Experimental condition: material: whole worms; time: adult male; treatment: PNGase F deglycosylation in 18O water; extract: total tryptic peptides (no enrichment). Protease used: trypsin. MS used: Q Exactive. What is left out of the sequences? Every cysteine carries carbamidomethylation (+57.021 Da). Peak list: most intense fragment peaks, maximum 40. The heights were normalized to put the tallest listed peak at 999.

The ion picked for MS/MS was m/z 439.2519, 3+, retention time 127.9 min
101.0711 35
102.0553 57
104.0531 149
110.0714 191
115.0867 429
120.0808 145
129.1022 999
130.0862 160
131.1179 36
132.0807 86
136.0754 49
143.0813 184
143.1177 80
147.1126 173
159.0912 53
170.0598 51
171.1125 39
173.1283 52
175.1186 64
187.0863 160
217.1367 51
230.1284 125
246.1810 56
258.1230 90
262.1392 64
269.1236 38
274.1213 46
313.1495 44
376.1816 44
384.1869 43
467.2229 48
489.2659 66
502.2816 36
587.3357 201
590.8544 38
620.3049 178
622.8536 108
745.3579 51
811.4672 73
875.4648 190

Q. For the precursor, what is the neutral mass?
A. It is 1314.734 Da, since (m/z − 1.00728) × 3 gives that value.

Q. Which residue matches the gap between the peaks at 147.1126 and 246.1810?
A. Taking the difference yields 99.0684, in agreement with valine (V), residue mass 99.0684.

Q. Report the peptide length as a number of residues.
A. Residue count: 13.

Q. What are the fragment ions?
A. imm M 104.05 | a2 115.09 | y1-H2O 129.10 | y1-NH3 130.09 | b2 143.08 | y1 147.11 | y3++ 173.13 | y2 246.18 | internal PTN 313.15 | internal PTNA 384.19 | y9++ 502.28 | y11++ 587.34 | y12-CH4SO++ 590.85 | y12++ 622.85 | y8-CH4SO 811.47 | y8 875.46

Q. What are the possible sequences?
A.
1. AAGLKPTNAM(ox)VVK - high

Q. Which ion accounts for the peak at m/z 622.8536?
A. The ion observed at m/z 622.8536 is y12++. It represents the last 12 residues (AGLKPTNAMVVK), charge 2+.

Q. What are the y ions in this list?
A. y1, y2, y3, y8, y9, y11 and y12.

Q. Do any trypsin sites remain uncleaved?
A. The peptide contains none.